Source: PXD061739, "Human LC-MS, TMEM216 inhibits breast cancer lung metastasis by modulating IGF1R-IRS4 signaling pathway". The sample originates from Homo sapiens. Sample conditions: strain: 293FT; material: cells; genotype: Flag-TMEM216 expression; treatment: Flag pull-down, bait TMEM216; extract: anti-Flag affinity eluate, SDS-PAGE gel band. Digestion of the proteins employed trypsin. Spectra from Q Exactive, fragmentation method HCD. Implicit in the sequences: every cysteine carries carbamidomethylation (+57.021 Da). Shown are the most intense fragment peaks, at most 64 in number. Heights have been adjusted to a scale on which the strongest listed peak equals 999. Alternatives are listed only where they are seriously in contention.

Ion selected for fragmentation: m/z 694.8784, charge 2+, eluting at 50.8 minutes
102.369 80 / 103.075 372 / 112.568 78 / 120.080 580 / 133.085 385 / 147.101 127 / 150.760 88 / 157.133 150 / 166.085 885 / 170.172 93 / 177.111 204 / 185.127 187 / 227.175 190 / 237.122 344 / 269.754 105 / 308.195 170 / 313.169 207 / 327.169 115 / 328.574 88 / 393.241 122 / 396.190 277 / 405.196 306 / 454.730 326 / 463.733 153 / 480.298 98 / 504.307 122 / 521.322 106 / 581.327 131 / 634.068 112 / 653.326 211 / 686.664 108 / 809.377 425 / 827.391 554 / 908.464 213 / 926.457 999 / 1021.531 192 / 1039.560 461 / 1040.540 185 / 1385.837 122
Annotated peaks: y1 (166.09), y2 (237.12), b6 (653.33), b8 (827.39), b9 (926.46), b8-H2O (809.38), b10-H2O (1021.53), internal-LA-CO (157.13), internal-LA (185.13), internal-LL (227.18), internal-PPI (308.20), internal-PPISSV (581.33), immonium F (120.08)
Putative IDs: {"TPM[+15.9949]PPISSVLLAF": "95%"}
Precursor mass error: +0.1 ppm | Share of listed intensity explained: 52% | From protein: Centromere/kinetochore protein zw10 homolog (ZW10, O43264) | Specificity: one end was not made by the enzyme